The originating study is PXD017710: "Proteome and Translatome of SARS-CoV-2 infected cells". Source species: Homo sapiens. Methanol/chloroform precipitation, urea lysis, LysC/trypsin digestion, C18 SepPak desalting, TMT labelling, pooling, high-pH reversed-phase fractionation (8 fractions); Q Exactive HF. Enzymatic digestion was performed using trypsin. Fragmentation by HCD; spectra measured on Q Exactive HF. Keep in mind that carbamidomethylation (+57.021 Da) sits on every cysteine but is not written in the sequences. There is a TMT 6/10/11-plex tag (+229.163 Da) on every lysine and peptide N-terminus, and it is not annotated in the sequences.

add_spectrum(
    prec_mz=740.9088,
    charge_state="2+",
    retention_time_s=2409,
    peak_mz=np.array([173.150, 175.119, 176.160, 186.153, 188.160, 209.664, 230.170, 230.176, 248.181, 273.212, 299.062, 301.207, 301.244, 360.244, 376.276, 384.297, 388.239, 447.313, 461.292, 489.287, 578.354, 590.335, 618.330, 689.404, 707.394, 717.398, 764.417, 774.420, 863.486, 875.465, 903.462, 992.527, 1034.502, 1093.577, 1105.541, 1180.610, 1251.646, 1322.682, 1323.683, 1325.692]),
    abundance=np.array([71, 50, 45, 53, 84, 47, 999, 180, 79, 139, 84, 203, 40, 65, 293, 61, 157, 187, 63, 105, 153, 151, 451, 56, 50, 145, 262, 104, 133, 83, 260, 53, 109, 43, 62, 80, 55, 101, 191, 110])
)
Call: ASTEVGEMAK - almost certain
Mods: only the fixed ones; Molecular formula: C57[13C]8H111N13[15N]2O21S; Calculated monoisotopic mass: 1479.8009 Da; Intensity explained: 78%; Bonds covered: 9 of 9; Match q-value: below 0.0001; From protein: Adenylate kinase 4, mitochondrial (AK4, P27144); Position in protein: 46-55; Measured neutral mass: 1479.803 Da; Stretches of unproven order: none
Assignments: intact tag (230.17), a1 (273.21), b1 (301.21), a2 (360.24), y1 (376.28), b2 (388.24), y2 (447.31), a3 (461.29), b3 (489.29), y3 (578.35), a4 (590.34), b4 (618.33), a5 (689.40), y4 (707.39), b5 (717.40), y5 (764.42), b6 (774.42), y6 (863.49), a7 (875.47), b7 (903.46), y7 (992.53), b8 (1034.50), y8 (1093.58), b9 (1105.54), y9 (1180.61)